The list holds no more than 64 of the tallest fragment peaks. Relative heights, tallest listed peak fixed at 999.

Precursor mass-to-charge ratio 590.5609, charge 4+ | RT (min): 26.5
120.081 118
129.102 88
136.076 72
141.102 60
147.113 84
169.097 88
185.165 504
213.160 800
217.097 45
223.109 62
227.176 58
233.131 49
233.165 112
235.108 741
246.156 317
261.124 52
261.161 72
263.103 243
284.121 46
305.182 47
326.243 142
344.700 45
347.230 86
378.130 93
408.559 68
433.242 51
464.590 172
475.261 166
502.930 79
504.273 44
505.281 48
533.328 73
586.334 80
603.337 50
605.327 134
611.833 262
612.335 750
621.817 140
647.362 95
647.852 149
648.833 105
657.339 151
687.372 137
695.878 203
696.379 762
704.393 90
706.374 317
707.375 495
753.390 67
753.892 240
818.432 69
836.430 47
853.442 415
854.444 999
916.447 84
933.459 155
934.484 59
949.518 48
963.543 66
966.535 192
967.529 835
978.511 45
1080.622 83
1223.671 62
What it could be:
#1 ELKHELLSYEAIDNGNSVTVK (prob. 99%)
Mods: none
Monoisotopic mass: 2358.2067 Da
Matched intensity: 18%
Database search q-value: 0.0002
Observed mass: 2358.214 Da
Peak identities:
* 129.102 = y1-H2O
* 136.076 = immonium Y
* 147.113 = y1
* 347.230 = y3
* 533.328 = y5
* 621.817 = b10(2+)
* 647.362 = y6
* 648.833 = b11-NH3(2+)
* 657.339 = b11(2+)
* 687.372 = y7-NH3
* 704.393 = y7
* 706.374 = y19(3+)
* 818.432 = y8
* 853.442 = y16-NH3(2+)
* 916.447 = y9-NH3
* 933.459 = y9
Probably mixed in: VLIFTTAQSAK (2+), giving b2 213.160, y3 305.182, b3 326.243, y4 433.242, y5 504.273, y6 605.327

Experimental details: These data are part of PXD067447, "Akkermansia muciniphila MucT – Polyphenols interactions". Taxon: Akkermansia muciniphila ATCC BAA-835. Sample conditions: strain: MucT (ATCC BAA-835); material: cells; medium: basal medium; treatment: vehicle control; time: 12 h. The peptides come from proteins digested with trypsin. The peptide ions were fragmented by HCD; the mass spectrometer was Orbitrap Exploris 480.